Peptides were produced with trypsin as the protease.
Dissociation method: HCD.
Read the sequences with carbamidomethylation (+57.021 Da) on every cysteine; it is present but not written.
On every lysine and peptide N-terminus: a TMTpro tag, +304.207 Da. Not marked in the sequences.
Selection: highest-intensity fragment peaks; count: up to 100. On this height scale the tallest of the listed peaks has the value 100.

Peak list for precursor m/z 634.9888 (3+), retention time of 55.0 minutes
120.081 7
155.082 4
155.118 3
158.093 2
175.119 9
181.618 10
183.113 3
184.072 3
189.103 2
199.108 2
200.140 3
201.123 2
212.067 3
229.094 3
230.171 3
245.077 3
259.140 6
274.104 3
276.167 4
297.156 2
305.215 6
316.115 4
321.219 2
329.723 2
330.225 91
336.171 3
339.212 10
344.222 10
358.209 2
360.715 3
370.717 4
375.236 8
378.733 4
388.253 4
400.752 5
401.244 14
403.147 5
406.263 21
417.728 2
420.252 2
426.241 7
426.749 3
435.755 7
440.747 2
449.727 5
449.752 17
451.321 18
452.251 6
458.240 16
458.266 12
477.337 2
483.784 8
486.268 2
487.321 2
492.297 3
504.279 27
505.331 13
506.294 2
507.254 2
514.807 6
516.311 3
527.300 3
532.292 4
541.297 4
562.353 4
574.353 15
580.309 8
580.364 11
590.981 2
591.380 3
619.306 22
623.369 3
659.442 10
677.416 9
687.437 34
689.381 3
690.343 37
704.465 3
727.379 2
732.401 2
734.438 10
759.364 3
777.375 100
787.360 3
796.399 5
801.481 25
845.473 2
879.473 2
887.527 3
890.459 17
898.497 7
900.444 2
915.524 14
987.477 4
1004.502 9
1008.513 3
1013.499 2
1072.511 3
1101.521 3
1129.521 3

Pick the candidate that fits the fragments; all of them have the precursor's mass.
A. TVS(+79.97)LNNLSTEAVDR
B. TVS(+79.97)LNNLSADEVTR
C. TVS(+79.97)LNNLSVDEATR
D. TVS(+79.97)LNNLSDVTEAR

Answer B: TVS(+79.97)LNNLSADEVTR. Looking at matched b and y ions, we get 8 for A, 12 for B, 9 for C and 8 for D.

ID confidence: high, 99%
Annotation: 175.119 -> y1 | 276.167 -> y2 | 375.236 -> y3 | 504.279 -> y4 | 619.306 -> y5 | 690.343 -> y6 | 777.375 -> y7 | 890.459 -> y8 | 1004.502 -> y9 | 406.263 -> b1 | 505.331 -> b2 | 1013.499 -> b6 | 158.093 -> y1-NH3 | 259.140 -> y2-NH3 | 358.209 -> y3-NH3 | 486.268 -> y4-H2O | 759.364 -> y7-H2O | 987.477 -> y9-NH3 | 1101.521 -> y10-NH3 | 487.321 -> b2-H2O | 574.353 -> b3-H3PO4 | 687.437 -> b4-H3PO4 | 801.481 -> b5-H3PO4 | 915.524 -> b6-H3PO4 | 477.337 -> a2 | 183.113 -> int(LS-H2O) | 201.123 -> int(LS) | 229.094 -> int(NN) | 245.077 -> int(DE) | 274.104 -> int(SAD) | 316.115 -> int(ADE) | 403.147 -> int(SADE) | 305.215 -> tag ion